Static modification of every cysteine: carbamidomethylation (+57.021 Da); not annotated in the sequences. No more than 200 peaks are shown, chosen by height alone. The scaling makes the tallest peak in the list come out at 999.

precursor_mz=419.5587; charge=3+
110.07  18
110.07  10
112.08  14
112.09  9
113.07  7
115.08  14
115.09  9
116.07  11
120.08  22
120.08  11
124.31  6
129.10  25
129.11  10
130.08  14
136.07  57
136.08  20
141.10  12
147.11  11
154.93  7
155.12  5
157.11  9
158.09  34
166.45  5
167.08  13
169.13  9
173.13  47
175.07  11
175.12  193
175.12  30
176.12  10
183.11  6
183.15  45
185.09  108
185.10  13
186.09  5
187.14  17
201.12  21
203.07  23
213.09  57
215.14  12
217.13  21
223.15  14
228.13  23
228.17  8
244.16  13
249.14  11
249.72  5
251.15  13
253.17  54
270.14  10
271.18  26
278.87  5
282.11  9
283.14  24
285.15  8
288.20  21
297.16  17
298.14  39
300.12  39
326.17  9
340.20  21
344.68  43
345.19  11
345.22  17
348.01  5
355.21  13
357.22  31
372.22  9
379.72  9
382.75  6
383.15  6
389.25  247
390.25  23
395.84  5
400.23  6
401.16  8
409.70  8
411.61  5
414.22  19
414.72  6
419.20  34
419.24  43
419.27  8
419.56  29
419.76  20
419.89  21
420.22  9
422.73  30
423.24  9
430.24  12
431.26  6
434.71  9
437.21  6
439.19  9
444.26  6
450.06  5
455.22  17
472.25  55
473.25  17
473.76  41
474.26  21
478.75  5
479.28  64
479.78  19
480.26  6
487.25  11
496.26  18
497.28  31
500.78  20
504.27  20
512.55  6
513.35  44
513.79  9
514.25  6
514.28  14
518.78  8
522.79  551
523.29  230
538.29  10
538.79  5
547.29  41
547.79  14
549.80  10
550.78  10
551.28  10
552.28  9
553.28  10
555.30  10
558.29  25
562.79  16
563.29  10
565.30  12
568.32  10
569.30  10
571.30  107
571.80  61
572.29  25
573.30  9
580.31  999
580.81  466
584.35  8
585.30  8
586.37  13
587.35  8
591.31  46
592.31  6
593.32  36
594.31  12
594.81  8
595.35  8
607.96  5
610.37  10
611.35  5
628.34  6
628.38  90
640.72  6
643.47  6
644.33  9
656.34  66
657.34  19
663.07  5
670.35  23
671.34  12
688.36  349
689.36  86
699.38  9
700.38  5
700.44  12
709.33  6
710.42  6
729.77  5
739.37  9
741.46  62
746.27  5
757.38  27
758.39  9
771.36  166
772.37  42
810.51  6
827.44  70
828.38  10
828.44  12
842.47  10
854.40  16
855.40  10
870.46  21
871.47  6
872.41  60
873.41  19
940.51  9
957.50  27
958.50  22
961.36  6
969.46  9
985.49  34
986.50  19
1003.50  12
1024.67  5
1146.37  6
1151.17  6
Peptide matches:
- PDSLRPSDTLR (almost certain)
Modifications: none
Elemental formula: C52H89N17O19
Calculated mass: 1255.6521 Da
Cleavages seen: 10 of 10
Taxon: Homo sapiens
Measured neutral mass: 1255.654 Da
Peak labels: 175.12 y1 +R, 288.20 y2 +L, 389.25 y3 +T, 504.27 y4 +D, 591.31 y5 +S, 688.36 y6 +P, 344.68 y6++, 422.73 y7++ +R, 479.28 y8++ +L, 522.79 y9++ +S, 580.31 y10++ +D, 213.09 b2 +PD, 300.12 b3 +S, 569.30 b5 +LR, 285.15 b5++, 434.71 b8++ +PSD, 969.46 b9 +T, 157.11 y1-H2O, 158.09 y1-NH3, 271.18 y2-NH3, 372.22 y3-NH3, 487.25 y4-NH3, 670.35 y6-H2O, 671.34 y6-NH3, 827.44 y7-NH3, 414.22 y7-NH3++, 940.51 y8-NH3, 513.79 y9-H2O++, 514.28 y9-NH3++, 571.30 y10-H2O++, 282.11 b3-H2O, 552.28 b5-NH3, 185.09 a2, 419.56 p+++, 173.13 SL-CO internal, 175.07 DS-CO internal, 183.11 SL-H2O internal, 187.14 TL-CO internal, 201.12 SL internal, 203.07 DS internal, 215.14 TL internal, 357.22 SLR internal, 401.16 PSDT internal, 472.25 DSLR internal, 514.25 PSDTL internal, 176.12 y1 isotope, 186.09 a2 isotope, 345.19 y6++ isotope, 390.25 y3 isotope, 414.72 y7-NH3++ isotope, 419.89 p+++ isotope, 420.22 p+++ 2nd isotope, 423.24 y7++ isotope, 473.25 DSLR internal isotope, 479.78 y8++ isotope, 523.29 y9++ isotope, 571.80 y10-H2O++ isotope, 580.81 y10++ isotope, 592.31 y5 isotope, 689.36 y6 isotope, 828.44 y7-NH3 isotope

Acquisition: The sample derives from Homo sapiens. For these spectra the fragmentation method was HCD.